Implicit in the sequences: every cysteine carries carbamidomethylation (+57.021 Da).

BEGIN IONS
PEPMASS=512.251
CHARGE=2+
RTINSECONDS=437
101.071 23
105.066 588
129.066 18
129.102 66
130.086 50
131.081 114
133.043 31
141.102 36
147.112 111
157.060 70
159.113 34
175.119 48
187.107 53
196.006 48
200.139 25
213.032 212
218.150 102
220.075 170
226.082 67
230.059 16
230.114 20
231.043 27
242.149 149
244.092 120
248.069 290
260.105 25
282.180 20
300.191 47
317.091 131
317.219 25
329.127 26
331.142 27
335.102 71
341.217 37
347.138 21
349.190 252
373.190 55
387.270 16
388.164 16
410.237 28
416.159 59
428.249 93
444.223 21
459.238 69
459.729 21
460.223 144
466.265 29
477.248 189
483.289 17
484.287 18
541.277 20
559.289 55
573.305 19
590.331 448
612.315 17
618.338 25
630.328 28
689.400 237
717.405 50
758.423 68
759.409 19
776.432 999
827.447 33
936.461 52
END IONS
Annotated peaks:
147.112 y1
218.150 y2
349.190 y3
477.248 y4
590.331 y5
689.400 y6
776.432 y7
936.461 y8
248.069 b2
335.102 b3
129.102 y1-H2O
130.086 y1-NH3
200.139 y2-H2O
459.238 y4-H2O
460.223 y4-NH3
573.305 y5-NH3
758.423 y7-H2O
759.409 y7-NH3
459.729 y8-H2O^2+
230.059 b2-H2O
317.091 b3-H2O
416.159 b4-H2O
220.075 a2
159.113 internal SV-CO
187.107 internal SV
242.149 internal LQ
260.105 internal QM
282.180 internal SVL-H2O
300.191 internal SVL
329.127 internal CSV-H2O
331.142 internal QMA
341.217 internal VLQ
347.138 internal CSV
373.190 internal LQM
428.249 internal SVLQ
101.071 Q immonium
133.043 C(cam) immonium
Match: SCSVLQMAK (99%)
Mods: only the fixed ones; Elemental formula: C41H74N12O14S2; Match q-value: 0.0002; Neutral mass: 1022.487 Da; Order not fixed by the main ion series: none

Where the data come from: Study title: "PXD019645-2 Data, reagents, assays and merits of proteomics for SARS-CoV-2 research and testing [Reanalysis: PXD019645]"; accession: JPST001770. Protein digestion was performed with trypsin. Instrument | Orbitrap Fusion Lumos.